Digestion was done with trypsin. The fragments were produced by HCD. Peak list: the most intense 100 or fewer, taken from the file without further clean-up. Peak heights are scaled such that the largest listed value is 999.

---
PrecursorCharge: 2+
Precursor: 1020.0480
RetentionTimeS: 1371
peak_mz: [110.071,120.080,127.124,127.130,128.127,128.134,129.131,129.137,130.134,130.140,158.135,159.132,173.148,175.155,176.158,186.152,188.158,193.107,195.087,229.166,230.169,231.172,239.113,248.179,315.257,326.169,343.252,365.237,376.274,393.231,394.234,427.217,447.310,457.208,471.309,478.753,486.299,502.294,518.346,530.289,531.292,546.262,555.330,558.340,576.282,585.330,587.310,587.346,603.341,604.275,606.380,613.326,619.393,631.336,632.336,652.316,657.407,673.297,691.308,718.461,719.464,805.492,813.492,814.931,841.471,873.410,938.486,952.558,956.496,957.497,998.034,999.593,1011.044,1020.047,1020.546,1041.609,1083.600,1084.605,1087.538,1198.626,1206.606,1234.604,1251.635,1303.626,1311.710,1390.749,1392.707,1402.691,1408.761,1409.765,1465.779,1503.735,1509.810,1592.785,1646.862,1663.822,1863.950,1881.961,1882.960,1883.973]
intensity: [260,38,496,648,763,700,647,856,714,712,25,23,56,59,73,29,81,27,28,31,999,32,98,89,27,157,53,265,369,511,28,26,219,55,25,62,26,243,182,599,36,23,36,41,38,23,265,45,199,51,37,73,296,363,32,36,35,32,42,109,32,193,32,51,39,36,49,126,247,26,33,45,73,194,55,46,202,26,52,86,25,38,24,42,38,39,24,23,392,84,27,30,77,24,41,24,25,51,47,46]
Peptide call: [+229.1629]-YHTPLDMFSVTAAK[+229.1629] (confidence 99%)
Modified residues: a TMT 6/10/11-plex tag on the N-terminus and a TMT 6/10/11-plex tag on K14
Formula: C88[13C]8H149N19[15N]2O25S
Neutral mass: 2038.081 Da
Order taken from the database: none
Peak identities:
376.274 → y(1)
447.310 → y(2)
518.346 → y(3)
619.393 → y(4)
718.461 → y(5)
805.492 → y(6)
952.558 → y(7)
1083.600 → y(8)
1198.626 → y(9)
1311.710 → y(10)
1408.761 → y(11)
1509.810 → y(12)
1646.862 → y(13)
393.231 → b(1)
530.289 → b(2)
631.336 → b(3)
841.471 → b(5)
956.496 → b(6)
1087.538 → b(7)
1234.604 → b(8)
1592.785 → b(12)
1663.822 → b(13)
1390.749 → y(11)-H2O
814.931 → y(13)-H2O^2
613.326 → b(3)-H2O
938.486 → b(6)-H2O
1303.626 → b(9)-H2O
652.316 → b(9)-H2O^2
1402.691 → b(10)-H2O
1503.735 → b(11)-H2O
365.237 → a(1)
502.294 → a(2)
603.341 → a(3)
1206.606 → a(8)
1011.044 → prec-H2O^2
1020.047 → prec^2
239.113 → int. HT
326.169 → int. PLD
427.217 → int. TPLD
457.208 → int. PLDM
604.275 → int. PLDMF
691.308 → int. PLDMFS
110.071 → imm(H)
120.080 → imm(F)
230.169 → whole tag
127.124 → tag reporter
127.130 → tag reporter
128.127 → tag reporter
128.134 → tag reporter
129.131 → tag reporter
129.137 → tag reporter
130.134 → tag reporter
130.140 → tag reporter
231.172 → whole tag M+1
394.234 → b(1) M+1
531.292 → b(2) M+1
632.336 → b(3) M+1
719.464 → y(5) M+1
957.497 → b(6) M+1
1020.546 → prec^2 M+1
1084.605 → y(8) M+1
1409.765 → y(11) M+1